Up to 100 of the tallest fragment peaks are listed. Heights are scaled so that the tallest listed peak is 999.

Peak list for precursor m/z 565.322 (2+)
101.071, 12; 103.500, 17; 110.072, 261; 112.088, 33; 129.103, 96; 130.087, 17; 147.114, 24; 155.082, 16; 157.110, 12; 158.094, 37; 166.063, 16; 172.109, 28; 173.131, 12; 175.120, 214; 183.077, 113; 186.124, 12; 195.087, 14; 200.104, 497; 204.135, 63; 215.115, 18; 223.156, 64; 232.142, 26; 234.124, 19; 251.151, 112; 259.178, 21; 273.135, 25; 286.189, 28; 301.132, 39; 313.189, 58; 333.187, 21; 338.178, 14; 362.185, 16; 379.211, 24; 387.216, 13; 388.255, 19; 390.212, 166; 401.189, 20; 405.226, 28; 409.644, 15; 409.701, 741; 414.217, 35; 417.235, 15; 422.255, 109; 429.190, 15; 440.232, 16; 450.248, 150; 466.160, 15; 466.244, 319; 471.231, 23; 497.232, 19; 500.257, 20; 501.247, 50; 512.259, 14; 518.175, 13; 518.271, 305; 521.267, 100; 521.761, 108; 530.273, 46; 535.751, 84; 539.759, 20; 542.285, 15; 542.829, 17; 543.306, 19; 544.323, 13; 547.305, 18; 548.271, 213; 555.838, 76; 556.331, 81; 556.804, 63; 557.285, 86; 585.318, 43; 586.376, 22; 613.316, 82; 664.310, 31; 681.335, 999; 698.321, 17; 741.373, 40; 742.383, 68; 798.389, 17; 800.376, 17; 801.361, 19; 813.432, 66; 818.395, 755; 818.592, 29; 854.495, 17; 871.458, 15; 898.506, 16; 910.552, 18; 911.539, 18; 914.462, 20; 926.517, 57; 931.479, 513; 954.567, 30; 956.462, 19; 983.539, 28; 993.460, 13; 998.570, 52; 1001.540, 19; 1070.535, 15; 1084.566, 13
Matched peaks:
| m/z | ion |
|---|---|
| 101.07 | immonium Q |
| 112.09 | immonium R-NH3 |
| 129.10 | y1-H2O |
| 130.09 | y1-NH3 |
| 147.11 | y1 |
| 204.14 | y2 |
| 387.22 | y8^2 |
| 388.26 | y4 |
| 556.33 | b5 |
| 556.80 | precursor-NH3^2 |
| 557.29 | y6-NH3 |
| 742.38 | b7 |
| 813.43 | b8 |
| 854.50 | y9-H2O |
| 926.52 | b9 |
| 983.54 | b10 |
Best hit: RTVAQADALGK - 55%
Precursor neutral mass: 1128.629 Da

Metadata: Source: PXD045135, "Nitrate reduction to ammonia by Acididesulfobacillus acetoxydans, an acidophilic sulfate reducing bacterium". Sample from Acididesulfobacillus acetoxydans. Sample conditions: strain: DSM 29876; material: cells; medium: anoxic basal medium with glycerol and yeast extract; time: mid-exponential phase; treatment: nitrate as electron acceptor (20 mM nitrate). The digest was prepared with trypsin. Mass spectrometer: Orbitrap Exploris 480. Fragmentation method: HCD.